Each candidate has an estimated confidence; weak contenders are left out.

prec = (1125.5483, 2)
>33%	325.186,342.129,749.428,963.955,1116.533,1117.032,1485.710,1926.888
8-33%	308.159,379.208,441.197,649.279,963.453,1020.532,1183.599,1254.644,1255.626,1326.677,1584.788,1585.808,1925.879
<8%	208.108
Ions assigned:
379.208 → y3 +FGR
749.428 → y6 +KLE
1020.532 → y9 +GVD
1183.599 → y10 +Y
1254.644 → y11 +A
1485.710 → y13 +C(cam)A
1584.788 → y14 +V
1925.879 → y17 +PED
963.453 → y17^2+
325.186 → b3 +QPV
208.108 → b2-H2O
308.159 → b3-NH3
649.279 → b6-NH3
1116.533 → prec-H2O^2+
1117.032 → prec-NH3^2+
342.129 → internal-PED
441.197 → internal-VPED
ID: QPVPEDVC(cam)AAYGVDKLEFGR, probability 90%
Formula: C99H152N26O32S
Theoretical neutral mass: 2249.0787 Da
Share of listed intensity explained: 77%
From protein: NADP-dependent malic enzyme (PA5046, Q9HUD3)
Residues: 354-373
Organism: Pseudomonas aeruginosa
Neutral mass: 2249.082 Da
Residues whose order the peaks leave open: Q1-V3, P4-D6, C8-A9, G12-D14, K15-E17, F18-R20

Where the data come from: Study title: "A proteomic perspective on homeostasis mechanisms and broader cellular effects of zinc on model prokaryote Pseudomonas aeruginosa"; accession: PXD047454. Sample origin: Pseudomonas aeruginosa PAO1. The sample: material: cells; medium: M9 minimal medium; time: 16 h (mid-log phase). The digest was prepared with trypsin. The instrument in this experiment was Q Exactive.